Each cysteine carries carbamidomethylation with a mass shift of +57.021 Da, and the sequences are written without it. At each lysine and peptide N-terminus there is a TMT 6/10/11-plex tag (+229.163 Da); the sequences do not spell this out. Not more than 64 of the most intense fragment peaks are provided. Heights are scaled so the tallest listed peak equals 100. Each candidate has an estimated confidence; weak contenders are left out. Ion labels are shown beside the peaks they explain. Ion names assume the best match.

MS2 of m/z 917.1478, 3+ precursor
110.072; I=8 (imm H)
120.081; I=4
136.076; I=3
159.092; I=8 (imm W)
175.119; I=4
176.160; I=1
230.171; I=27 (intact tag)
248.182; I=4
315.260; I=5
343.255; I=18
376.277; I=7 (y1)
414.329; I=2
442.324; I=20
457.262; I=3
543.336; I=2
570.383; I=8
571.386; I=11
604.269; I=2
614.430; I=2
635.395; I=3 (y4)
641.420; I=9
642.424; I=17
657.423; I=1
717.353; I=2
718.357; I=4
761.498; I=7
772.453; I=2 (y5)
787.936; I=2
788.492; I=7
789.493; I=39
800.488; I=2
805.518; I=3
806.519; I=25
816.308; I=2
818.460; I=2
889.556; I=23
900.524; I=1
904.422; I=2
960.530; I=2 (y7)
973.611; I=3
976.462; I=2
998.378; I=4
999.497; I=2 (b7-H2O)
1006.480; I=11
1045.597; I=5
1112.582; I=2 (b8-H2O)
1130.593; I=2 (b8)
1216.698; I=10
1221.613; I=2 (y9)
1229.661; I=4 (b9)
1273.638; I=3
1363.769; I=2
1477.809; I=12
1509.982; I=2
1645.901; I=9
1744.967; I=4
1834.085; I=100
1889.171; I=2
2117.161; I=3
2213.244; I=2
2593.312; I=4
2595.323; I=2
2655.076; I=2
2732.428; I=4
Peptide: NQEELSSLVWICTSTHSATK - 90%
Molecular formula: C113[13C]8H195N29[15N]2O39S | Theoretical neutral mass: 2748.4158 Da | Cleavages seen: 7 of 19 | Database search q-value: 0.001 | Protein: C-Jun-amino-terminal kinase-interacting protein 4 (SPAG9, O60271) | Location: 750-769 | Organism: Homo sapiens | Precursor neutral mass: 2748.422 Da

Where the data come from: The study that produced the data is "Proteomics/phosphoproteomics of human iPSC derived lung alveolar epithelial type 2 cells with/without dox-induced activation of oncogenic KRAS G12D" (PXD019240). Sample source (organism): Homo sapiens. Sample details: strain: iPSC line with NKX2-1 GFP and SFTPC tdTomato reporters; material: iPSC-derived alveolar epithelial type 2 cells; genotype: doxycycline-inducible KRAS G12D in AAVS1; extract: whole proteome; tmt mix: doxycycline vs vehicle. The proteins had been digested by trypsin. Recorded on Q Exactive HF-X. Processing: isotope clusters collapsed and converted to charge 1; other peaks left as measured.